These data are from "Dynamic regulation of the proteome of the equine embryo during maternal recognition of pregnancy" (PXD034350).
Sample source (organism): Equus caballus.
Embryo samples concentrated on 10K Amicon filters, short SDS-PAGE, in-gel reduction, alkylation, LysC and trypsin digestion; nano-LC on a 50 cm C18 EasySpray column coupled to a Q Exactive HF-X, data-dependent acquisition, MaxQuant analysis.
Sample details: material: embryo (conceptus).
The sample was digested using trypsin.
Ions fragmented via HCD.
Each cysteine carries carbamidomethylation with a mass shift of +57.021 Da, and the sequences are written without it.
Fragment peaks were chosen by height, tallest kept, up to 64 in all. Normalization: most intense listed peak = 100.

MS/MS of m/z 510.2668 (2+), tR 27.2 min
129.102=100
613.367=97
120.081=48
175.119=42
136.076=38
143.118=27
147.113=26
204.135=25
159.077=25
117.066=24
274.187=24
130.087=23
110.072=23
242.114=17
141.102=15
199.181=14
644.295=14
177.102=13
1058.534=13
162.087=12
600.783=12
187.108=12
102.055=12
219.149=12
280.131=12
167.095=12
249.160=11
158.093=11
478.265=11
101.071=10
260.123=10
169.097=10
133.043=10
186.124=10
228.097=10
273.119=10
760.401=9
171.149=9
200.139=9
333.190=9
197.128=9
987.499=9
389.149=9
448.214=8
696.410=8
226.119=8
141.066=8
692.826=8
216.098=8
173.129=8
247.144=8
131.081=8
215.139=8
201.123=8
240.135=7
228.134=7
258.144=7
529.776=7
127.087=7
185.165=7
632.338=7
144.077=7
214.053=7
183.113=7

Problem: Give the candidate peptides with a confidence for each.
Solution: TGTM[Oxidation]PLEVR 0.90

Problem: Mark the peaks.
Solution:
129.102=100 n/a
613.367=97 y(5)
120.081=48 n/a
175.119=42 y(1)
136.076=38 n/a
143.118=27 n/a
147.113=26 n/a
204.135=25 n/a
159.077=25 b(2)
117.066=24 n/a
274.187=24 y(2)
130.087=23 n/a
110.072=23 n/a
242.114=17 b(3)-H2O
141.102=15 n/a
199.181=14 n/a
644.295=14 n/a
177.102=13 n/a
1058.534=13 n/a
162.087=12 n/a
600.783=12 n/a
187.108=12 n/a
102.055=12 imm E
219.149=12 n/a
280.131=12 n/a
167.095=12 n/a
249.160=11 n/a
158.093=11 y(1)-NH3
478.265=11 prec-CH4SO 2+
101.071=10 n/a
260.123=10 b(3)
169.097=10 n/a
133.043=10 n/a
186.124=10 n/a
228.097=10 n/a
273.119=10 n/a
760.401=9 y(6)
171.149=9 n/a
200.139=9 n/a
333.190=9 n/a
197.128=9 n/a
987.499=9 n/a
389.149=9 b(4)-H2O
448.214=8 n/a
696.410=8 n/a
226.119=8 n/a
141.066=8 b(2)-H2O
692.826=8 n/a
216.098=8 n/a
173.129=8 n/a
247.144=8 n/a
131.081=8 a(2)
215.139=8 n/a
201.123=8 n/a
240.135=7 n/a
228.134=7 n/a
258.144=7 n/a
529.776=7 n/a
127.087=7 n/a
185.165=7 n/a
632.338=7 n/a
144.077=7 n/a
214.053=7 n/a
183.113=7 n/a

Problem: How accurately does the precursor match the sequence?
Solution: Taking 510.2631 as the calculated m/z, the error equals +7.2 ppm.